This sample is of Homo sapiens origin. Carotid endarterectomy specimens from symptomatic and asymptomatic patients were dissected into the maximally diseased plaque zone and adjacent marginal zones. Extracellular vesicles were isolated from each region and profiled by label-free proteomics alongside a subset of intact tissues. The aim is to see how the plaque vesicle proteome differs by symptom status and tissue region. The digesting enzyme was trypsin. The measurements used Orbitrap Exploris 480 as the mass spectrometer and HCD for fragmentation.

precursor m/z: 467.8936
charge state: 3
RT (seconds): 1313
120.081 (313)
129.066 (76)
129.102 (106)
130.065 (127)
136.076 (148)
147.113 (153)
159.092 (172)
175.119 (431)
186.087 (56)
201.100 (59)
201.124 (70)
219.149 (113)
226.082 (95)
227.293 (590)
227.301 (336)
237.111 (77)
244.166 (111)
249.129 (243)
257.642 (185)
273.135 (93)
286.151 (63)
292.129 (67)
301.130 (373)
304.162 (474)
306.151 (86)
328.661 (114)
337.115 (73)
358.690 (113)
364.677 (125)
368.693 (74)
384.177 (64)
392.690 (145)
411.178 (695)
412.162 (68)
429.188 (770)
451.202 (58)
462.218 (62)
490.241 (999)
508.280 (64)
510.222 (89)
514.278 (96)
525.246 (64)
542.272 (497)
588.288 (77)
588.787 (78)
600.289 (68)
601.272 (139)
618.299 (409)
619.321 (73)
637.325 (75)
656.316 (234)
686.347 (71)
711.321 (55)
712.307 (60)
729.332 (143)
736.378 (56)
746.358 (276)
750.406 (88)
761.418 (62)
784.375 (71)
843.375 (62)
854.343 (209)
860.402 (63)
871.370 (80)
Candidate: HYQINQQWER (0.99)
Elemental formula: C62H88N20O18
Monoisotopic mass: 1400.6585 Da
Precursor mass error: +0.3 ppm
Cleavages seen: 8 of 9
Species: Homo sapiens
Explained peaks: 490.241 [y3] | 429.188 [b3] | 411.178 [b3-H2O] | 542.272 [b4] | 304.162 [y2] | 175.119 [y1] | 618.299 [y4] | 301.130 [b2] | 746.358 [y5] | 656.316 [b5] | 159.092 [imm W] | 136.076 [imm Y] | 392.690 [b6 2+] | 729.332 [y5-NH3] | 601.272 [y4-NH3] | 364.677 [y5-H2O 2+] | 328.661 [b5 2+] | 514.278 [a4] | 273.135 [a2] | 237.111 [y3-NH3 2+] | 784.375 [b6] | 600.289 [y4-H2O] | 412.162 [b3-NH3] | 292.129 [internal-YQ] | 384.177 [b6-NH3 2+] | 525.246 [b4-NH3] | 286.151 [y2-H2O] | 860.402 [y6] | 843.375 [y6-NH3] | 462.218 [precursor-NH3 3+]